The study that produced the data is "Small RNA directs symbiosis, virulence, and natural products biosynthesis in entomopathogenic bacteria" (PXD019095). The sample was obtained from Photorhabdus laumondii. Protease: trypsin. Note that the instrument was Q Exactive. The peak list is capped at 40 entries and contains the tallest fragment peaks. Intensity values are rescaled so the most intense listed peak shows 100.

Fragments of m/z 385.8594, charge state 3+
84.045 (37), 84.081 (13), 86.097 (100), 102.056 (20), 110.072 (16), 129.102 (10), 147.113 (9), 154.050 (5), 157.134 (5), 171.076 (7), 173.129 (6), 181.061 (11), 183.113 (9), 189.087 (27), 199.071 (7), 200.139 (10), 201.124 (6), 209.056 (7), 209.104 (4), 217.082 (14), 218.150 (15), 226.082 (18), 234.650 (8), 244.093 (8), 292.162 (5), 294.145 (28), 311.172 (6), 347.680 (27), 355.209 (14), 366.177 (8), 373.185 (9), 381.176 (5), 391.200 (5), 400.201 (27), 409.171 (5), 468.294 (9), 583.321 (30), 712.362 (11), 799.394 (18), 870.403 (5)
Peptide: ENISEDLHAK (prob. 99%)
Molecular formula: C48H78N14O19
Monoisotopic mass: 1154.5568 Da
Mass error: -0.3 ppm
Intensity explained: 82%
Backbone bonds with an ion: 8 of 9
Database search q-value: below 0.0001
Source protein: Lysine--tRNA ligase (lysS, Q7N1C8)
Protein's organism: Photorhabdus laumondii
Measured neutral mass: 1154.556 Da
Residues whose order the peaks leave open: E1-N2
Peak assignments: E-H2O immonium = 84.045, K-NH3 immonium = 84.081, L/I immonium = 86.097, a1 = 102.056, H immonium = 110.072, y1-H2O = 129.102, y1 = 147.113, internal SE-CO = 189.087, internal SE-H2O = 199.071, y2-H2O = 200.139, y2-NH3 = 201.124, internal HA = 209.104, internal SE = 217.082, y2 = 218.150, b2-H2O = 226.082, y4 2+ = 234.650, b2 = 244.093, y5 2+ = 292.162, y6-H2O 2+ = 347.680, y3 = 355.209, internal DLH = 366.177, y7-H2O 2+ = 391.200, y7 2+ = 400.201, y4 = 468.294, y5 = 583.321, y6 = 712.362, y7 = 799.394